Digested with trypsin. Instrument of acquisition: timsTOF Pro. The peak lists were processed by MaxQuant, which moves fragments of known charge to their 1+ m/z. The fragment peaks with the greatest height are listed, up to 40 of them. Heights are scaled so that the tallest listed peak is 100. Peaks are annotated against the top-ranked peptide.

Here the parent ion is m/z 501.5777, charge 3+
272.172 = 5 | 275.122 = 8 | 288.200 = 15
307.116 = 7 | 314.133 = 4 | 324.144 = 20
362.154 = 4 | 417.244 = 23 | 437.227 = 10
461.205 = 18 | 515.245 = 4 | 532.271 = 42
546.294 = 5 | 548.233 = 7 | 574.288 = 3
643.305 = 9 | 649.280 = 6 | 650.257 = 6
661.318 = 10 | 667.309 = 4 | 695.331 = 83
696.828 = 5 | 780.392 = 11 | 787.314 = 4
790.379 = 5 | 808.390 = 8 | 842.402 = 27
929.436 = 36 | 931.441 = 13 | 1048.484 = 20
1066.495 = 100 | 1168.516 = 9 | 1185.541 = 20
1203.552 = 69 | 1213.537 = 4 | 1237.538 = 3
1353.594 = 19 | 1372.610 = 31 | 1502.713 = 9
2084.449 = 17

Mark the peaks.
288.200 [y2 +LR], 417.244 [y3 +E], 532.271 [y4 +N(+0.98)], 695.331 [y5 +Y], 842.402 [y6 +F], 929.436 [y7 +S], 1066.495 [y8 +H], 1203.552 [y9 +H], 437.227 [b3 +IWH], 574.288 [b4 +H], 661.318 [b5 +S], 808.390 [b6 +F], 515.245 [y4-NH3], 1048.484 [y8-H2O], 1185.541 [y9-H2O], 1372.610 [y10-NH3], 643.305 [b5-H2O], 790.379 [b6-H2O], 272.172 [a2], 546.294 [a4], 780.392 [a6], 1502.713 [precursor], 275.122 [int(HH)], 324.144 [int(WH)], 362.154 [int(HHS)], 461.205 [int(WHH)], 548.233 [int(WHHS)]

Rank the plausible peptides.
{"IWHHSFYN(+0.98)ELR": "99%"}

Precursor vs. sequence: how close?
The expected m/z is 501.5774, making the error +0.7 ppm.

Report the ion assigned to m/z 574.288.
m/z 574.288 is assigned as b4, that is, the first 4 residues (IWHH), charge 1+.

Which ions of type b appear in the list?
b3, b4, b5 and b6.

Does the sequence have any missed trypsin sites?
There are none.